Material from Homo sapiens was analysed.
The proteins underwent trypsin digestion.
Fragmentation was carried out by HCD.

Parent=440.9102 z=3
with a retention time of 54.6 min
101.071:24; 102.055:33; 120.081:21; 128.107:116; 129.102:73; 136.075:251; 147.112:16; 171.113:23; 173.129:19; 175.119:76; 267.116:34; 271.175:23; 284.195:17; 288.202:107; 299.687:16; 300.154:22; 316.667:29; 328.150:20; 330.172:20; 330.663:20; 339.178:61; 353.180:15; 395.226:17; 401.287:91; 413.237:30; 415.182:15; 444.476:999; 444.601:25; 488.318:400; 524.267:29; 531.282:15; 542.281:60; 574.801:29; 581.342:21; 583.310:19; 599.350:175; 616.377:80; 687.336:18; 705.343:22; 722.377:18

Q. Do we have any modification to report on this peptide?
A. Affirmative: acetylation on the N-terminus.

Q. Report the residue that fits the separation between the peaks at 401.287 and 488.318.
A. Spacing 87.031 -> serine (S), residue mass 87.032.

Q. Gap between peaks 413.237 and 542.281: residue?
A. With a residue mass of 129.043, glutamate (E) matches the gap of 129.044.

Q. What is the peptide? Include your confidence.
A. [Acetyl]-LKEEYQSLIR (very strong)

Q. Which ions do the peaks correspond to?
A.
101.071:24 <immonium Q>; 102.055:33 <immonium E>; 120.081:21 <unknown>; 128.107:116 <a1>; 129.102:73 <unknown>; 136.075:251 <immonium Y>; 147.112:16 <unknown>; 171.113:23 <unknown>; 173.129:19 <unknown>; 175.119:76 <y1>; 267.116:34 <unknown>; 271.175:23 <y2-NH3>; 284.195:17 <b2>; 288.202:107 <y2>; 299.687:16 <y5-H2O++>; 300.154:22 <unknown>; 316.667:29 <unknown>; 328.150:20 <unknown>; 330.172:20 <unknown>; 330.663:20 <unknown>; 339.178:61 <unknown>; 353.180:15 <unknown>; 395.226:17 <b3-H2O>; 401.287:91 <y3>; 413.237:30 <b3>; 415.182:15 <unknown>; 444.476:999 <unknown>; 444.601:25 <unknown>; 488.318:400 <y4>; 524.267:29 <b4-H2O>; 531.282:15 <unknown>; 542.281:60 <b4>; 574.801:29 <y9-NH3++>; 581.342:21 <unknown>; 583.310:19 <y9++>; 599.350:175 <y5-NH3>; 616.377:80 <y5>; 687.336:18 <b5-H2O>; 705.343:22 <b5>; 722.377:18 <unknown>

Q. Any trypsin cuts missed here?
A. Yes, 1: after K2.

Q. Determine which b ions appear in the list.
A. b2, b3, b4 and b5.